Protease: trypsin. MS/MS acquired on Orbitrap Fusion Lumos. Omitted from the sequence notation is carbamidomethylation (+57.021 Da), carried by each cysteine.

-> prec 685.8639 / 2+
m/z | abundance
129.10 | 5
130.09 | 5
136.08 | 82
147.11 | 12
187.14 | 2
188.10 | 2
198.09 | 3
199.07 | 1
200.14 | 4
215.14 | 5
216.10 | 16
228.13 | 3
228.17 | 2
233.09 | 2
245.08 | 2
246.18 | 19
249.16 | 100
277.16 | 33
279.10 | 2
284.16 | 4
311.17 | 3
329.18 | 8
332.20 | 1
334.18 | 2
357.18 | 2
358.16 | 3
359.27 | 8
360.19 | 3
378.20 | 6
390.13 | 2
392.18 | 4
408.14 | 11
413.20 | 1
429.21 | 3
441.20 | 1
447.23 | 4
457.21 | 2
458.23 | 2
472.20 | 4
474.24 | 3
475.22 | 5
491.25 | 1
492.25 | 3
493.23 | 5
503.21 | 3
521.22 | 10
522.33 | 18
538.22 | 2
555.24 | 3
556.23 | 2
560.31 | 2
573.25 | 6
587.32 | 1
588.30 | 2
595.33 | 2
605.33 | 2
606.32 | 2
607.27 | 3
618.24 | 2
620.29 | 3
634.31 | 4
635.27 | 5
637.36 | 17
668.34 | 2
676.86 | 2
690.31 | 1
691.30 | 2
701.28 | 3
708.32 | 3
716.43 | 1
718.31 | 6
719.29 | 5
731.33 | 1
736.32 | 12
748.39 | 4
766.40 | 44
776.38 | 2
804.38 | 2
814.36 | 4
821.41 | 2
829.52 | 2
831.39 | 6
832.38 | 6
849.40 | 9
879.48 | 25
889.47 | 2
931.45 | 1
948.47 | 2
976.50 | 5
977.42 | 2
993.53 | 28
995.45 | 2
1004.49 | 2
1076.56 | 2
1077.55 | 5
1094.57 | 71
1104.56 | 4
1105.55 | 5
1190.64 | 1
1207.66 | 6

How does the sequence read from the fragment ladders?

The neutral mass of the precursor (m/z 685.8639, 2+) is 1369.713 Da.

y series read C-terminus first; origin at water plus a proton (19.018):
y1 147.11: +128.09 = K
y2 246.18: +99.07 = V
y3 359.27: +113.09 = L/I
y4 522.33: +163.06 = Y
y5 637.36: +115.03 = D
y6 766.40: +129.04 = E
y7 879.48: +113.08 = L/I
y8 993.53: +114.05 = N
y9 1094.57: +101.04 = T
y10 1207.66: +113.09 = L/I
From the final y ion to the full peptide (MH+): 163.06 = Y

b series read N-terminus first; origin at a proton (1.007):
b2 277.16: +276.15 = a gap that could be L/I + Y
b3 378.20: +101.04 = T
b4 492.25: +114.05 = N
b5 605.33: +113.08 = L/I
b7 849.40: +244.07 = a gap that could be D + E, or M(+15.99) + P

The match is YLTNIEDYIVK (calculated mass 1369.713 Da). The steps do not tell L from I, so the letters chosen there are not shown by the ladders.

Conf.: confident, 99%
Matched peaks: 129.10: y1-H2O+; 130.09: y1-NH3+; 136.08: imm. Y; 147.11: y1+; 187.14: internal LT-CO; 188.10: internal TN-CO; 198.09: internal TN-H2O; 200.14: internal NI-CO; 215.14: internal LT; 216.10: internal TN; 228.13: internal NI; 228.17: y2-H2O+; 245.08: internal ED; 246.18: y2+; 249.16: a2+; 277.16: b2+; 279.10: internal DY; 311.17: internal LTN-H2O; 329.18: internal LTN; 357.18: internal NIE; 358.16: internal IED; 359.27: y3+; 360.19: b3-H2O+; 378.20: b3+; 390.13: internal EDY-H2O; 392.18: internal DYI; 408.14: internal EDY; 458.23: internal TNIE; 472.20: internal NIED; 474.24: b4-H2O+; 475.22: b4-NH3+; 491.25: internal DYIV; 492.25: b4+; 521.22: internal IEDY; 522.33: y4+; 587.32: b5-H2O+; 588.30: b5-NH3+; 595.33: y10-H2O++; 605.33: b5+; 637.36: y5+; 676.86: prec-H2O++; 748.39: y6-H2O+; 766.40: y6+; 821.41: a7+; 831.39: b7-H2O+; 832.38: b7-NH3+; 849.40: b7+; 879.48: y7+; 976.50: y8-NH3+; 993.53: y8+; 995.45: b8-NH3+; 1076.56: y9-H2O+; 1077.55: y9-NH3+; 1094.57: y9+; 1190.64: y10-NH3+; 1207.66: y10+